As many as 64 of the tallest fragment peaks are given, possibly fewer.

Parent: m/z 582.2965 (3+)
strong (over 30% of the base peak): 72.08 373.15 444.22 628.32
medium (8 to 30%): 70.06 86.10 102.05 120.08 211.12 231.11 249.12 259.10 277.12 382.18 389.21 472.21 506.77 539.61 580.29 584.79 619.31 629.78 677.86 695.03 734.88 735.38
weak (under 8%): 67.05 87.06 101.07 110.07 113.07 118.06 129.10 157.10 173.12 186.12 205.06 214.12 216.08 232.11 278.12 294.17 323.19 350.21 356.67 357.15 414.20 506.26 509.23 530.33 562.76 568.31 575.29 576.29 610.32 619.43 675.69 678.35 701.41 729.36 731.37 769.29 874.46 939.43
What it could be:
1) EFNVPFHTDAAQALGK (prob. 90%)
Mass error: +5.5 ppm; Explained intensity: 58%
Explained peaks: imm P 70.06 | imm V 72.08 | imm L/I 86.10 | imm N 87.06 | imm Q 101.07 | a1 102.05 | imm H 110.07 | y4-NH3^2 186.12 | internal NV 214.12 | a2 249.12 | b2-H2O 259.10 | b2 277.12 | y6^2 294.17 | b3-H2O 373.15 | internal PFH 382.18 | b4-H2O 472.21 | y10^2 506.26 | precursor-H2O^3 576.29 | y12-H2O^2 619.31 | y12^2 628.32 | y13^2 677.86 | y14^2 734.88 | y14^2 M+1 735.38 | y9 874.46

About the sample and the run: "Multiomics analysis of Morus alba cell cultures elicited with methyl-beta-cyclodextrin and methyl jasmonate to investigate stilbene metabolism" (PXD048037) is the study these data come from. In terms of species, the sample is from Morus alba. Peptides were generated by digestion with trypsin. Tandem mass spectra were obtained on 6550 iFunnel Q-TOF LC/MS by means of CID fragmentation.